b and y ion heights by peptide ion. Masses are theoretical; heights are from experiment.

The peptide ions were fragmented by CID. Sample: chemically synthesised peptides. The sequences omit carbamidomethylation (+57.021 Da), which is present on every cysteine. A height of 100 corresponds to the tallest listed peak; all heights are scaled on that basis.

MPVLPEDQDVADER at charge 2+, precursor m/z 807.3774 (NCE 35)
229.101 | 1% (b2)
304.162 | 8% (y2)
328.169 | 12% (b3)
416.693 | 1% (y7 2+)
419.188 | 1% (y3)
441.253 | 15% (b4)
474.207 | 1% (y8 2+)
490.226 | 3% (y4)
538.306 | 1% (b5)
538.728 | 1% (y9 2+)
587.255 | 12% (y10 2+)
589.294 | 6% (y5)
643.797 | 8% (y11 2+)
667.348 | 1% (b6)
693.331 | 1% (y12 2+)
704.321 | 2% (y6)
741.857 | 9% (y13 2+)
782.375 | 4% (b7)
832.380 | 5% (y7)
910.434 | 1% (b8)
947.406 | 3% (y8)
1025.461 | 5% (b9)
1076.449 | 2% (y9)
1124.529 | 2% (b10)
1173.502 | 100% (y10)
1195.566 | 1% (b11)
1286.586 | 12% (y11)
1310.593 | 8% (b12)
1385.654 | 3% (y12)
1439.636 | 1% (b13)
1482.707 | 1% (y13)

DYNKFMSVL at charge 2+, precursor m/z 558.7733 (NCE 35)
231.170 | 7% (y2)
261.121 | 3% (b4 2+)
279.098 | 9% (b2)
318.202 | 13% (y3)
393.140 | 8% (b3)
400.176 | 32% (b6 2+)
419.728 | 2% (y7 2+)
443.692 | 6% (b7 2+)
449.243 | 9% (y4)
493.226 | 100% (b8 2+)
501.260 | 11% (y8 2+)
521.235 | 14% (b4)
596.311 | 10% (y5)
668.304 | 10% (b5)
724.406 | 8% (y6)
799.344 | 38% (b6)
838.449 | 26% (y7)
886.376 | 25% (b7)
985.445 | 48% (b8)
1001.512 | 1% (y8)

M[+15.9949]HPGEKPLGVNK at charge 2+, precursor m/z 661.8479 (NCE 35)
261.156 | 4% (y2)
285.102 | 23% (b2)
314.195 | 1% (y6 2+)
360.224 | 1% (y3)
378.242 | 1% (y7 2+)
382.154 | 1% (b3)
397.187 | 1% (b7 2+)
417.246 | 3% (y4)
439.176 | 1% (b4)
442.764 | 1% (y8 2+)
471.274 | 1% (y9 2+)
482.239 | 1% (b9 2+)
519.801 | 18% (y10 2+)
530.330 | 1% (y5)
531.774 | 4% (b10 2+)
568.218 | 7% (b5)
588.330 | 4% (y11 2+)
588.795 | 13% (b11 2+)
627.382 | 11% (y6)
696.313 | 5% (b6)
755.477 | 8% (y7)
793.366 | 1% (b7)
884.520 | 1% (y8)
906.450 | 4% (b8)
941.541 | 4% (y9)
963.472 | 2% (b9)
1038.594 | 100% (y10)
1062.540 | 9% (b10)
1175.653 | 1% (y11)
1176.583 | 1% (b11)

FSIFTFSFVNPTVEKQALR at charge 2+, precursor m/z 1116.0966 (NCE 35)
348.192 | 1% (b3)
359.240 | 2% (y3)
487.299 | 4% (y4)
495.260 | 1% (b4)
521.306 | 1% (y9 2+)
578.328 | 6% (y10 2+)
596.308 | 2% (b5)
615.394 | 8% (y5)
701.396 | 1% (y12 2+)
743.376 | 5% (b6)
744.436 | 25% (y6)
818.446 | 10% (y14 2+)
830.408 | 2% (b7)
843.505 | 7% (y7)
868.970 | 9% (y15 2+)
942.504 | 19% (y16 2+)
944.552 | 6% (y8)
972.499 | 5% (b17 2+)
977.477 | 5% (b8)
999.046 | 17% (y17 2+)
1029.041 | 3% (b18 2+)
1041.605 | 100% (y9)
1042.562 | 44% (y18 2+)
1076.545 | 19% (b9)
1155.648 | 96% (y10)
1190.588 | 4% (b10)
1254.716 | 55% (y11)
1287.641 | 2% (b11)
1388.688 | 1% (b12)
1401.785 | 40% (y12)
1487.757 | 1% (b13)
1488.817 | 50% (y13)
1616.800 | 3% (b14)
1635.885 | 16% (y14)
1736.933 | 12% (y15)
1744.895 | 3% (b15)
1872.953 | 4% (b16)
1884.001 | 2% (y16)
1943.990 | 3% (b17)

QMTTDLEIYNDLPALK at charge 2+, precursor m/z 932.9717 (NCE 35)
260.106 | 1% (b2)
260.197 | 1% (y2)
331.234 | 2% (y3)
361.154 | 2% (b3)
428.287 | 100% (y4)
462.202 | 1% (b4)
467.256 | 1% (y8 2+)
541.371 | 35% (y5)
577.229 | 5% (b5)
588.319 | 1% (y10 2+)
656.398 | 20% (y6)
690.313 | 11% (b6)
770.441 | 49% (y7)
803.422 | 19% (y14 2+)
819.355 | 17% (b7)
933.504 | 1% (y8)
1046.588 | 68% (y9)
1095.503 | 12% (b9)
1175.631 | 67% (y10)
1209.546 | 4% (b10)
1288.715 | 30% (y11)
1324.573 | 13% (b11)
1403.742 | 20% (y12)
1437.657 | 54% (b12)
1504.789 | 12% (y13)
1534.709 | 2% (b13)
1605.746 | 20% (b14)
1605.837 | 20% (y14)
1718.831 | 9% (b15)
1736.878 | 1% (y15)

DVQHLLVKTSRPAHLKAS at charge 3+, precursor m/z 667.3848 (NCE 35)
215.103 | 3% (b2)
278.166 | 1% (y5 2+)
297.156 | 1% (b5 2+)
305.182 | 5% (y3)
343.161 | 2% (b3)
362.211 | 2% (y7 2+)
403.232 | 1% (b7 2+)
418.266 | 5% (y4)
440.262 | 1% (y8 2+)
467.279 | 1% (b8 2+)
480.220 | 8% (b4)
483.778 | 1% (y9 2+)
517.803 | 1% (b9 2+)
534.301 | 5% (y10 2+)
555.325 | 7% (y5)
561.319 | 5% (b10 2+)
593.304 | 16% (b5)
598.349 | 8% (y11 2+)
626.362 | 100% (y6)
639.370 | 13% (b11 2+)
647.883 | 7% (y12 2+)
704.425 | 26% (y13 2+)
706.388 | 8% (b6)
723.415 | 8% (y7)
760.967 | 30% (y14 2+)
791.944 | 43% (b14 2+)
805.457 | 12% (b7)
829.497 | 55% (y15 2+)
848.486 | 73% (b15 2+)
879.516 | 2% (y8)
893.526 | 21% (y16 2+)
912.534 | 12% (b16 2+)
933.552 | 2% (b8)
948.052 | 3% (b17 2+)
966.548 | 2% (y9)
1034.599 | 1% (b9)
1067.596 | 2% (y10)
1121.631 | 1% (b10)
1195.691 | 1% (y11)
1277.732 | 1% (b11)
1294.759 | 1% (y12)
1407.843 | 1% (y13)
1445.822 | 1% (b13)
1520.927 | 1% (y14)
1582.881 | 1% (b14)

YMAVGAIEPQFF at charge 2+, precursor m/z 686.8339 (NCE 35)
295.111 | 15% (b2)
313.155 | 32% (y2)
366.148 | 4% (b3)
441.213 | 10% (y3)
465.217 | 2% (b4)
522.238 | 33% (b5)
538.266 | 14% (y4)
593.275 | 8% (b6)
667.309 | 9% (y5)
706.359 | 1% (b7)
908.451 | 2% (y8)
932.455 | 1% (b9)
1060.513 | 100% (b10)
1078.557 | 3% (y10)
1207.582 | 1% (b11)
1209.597 | 1% (y11)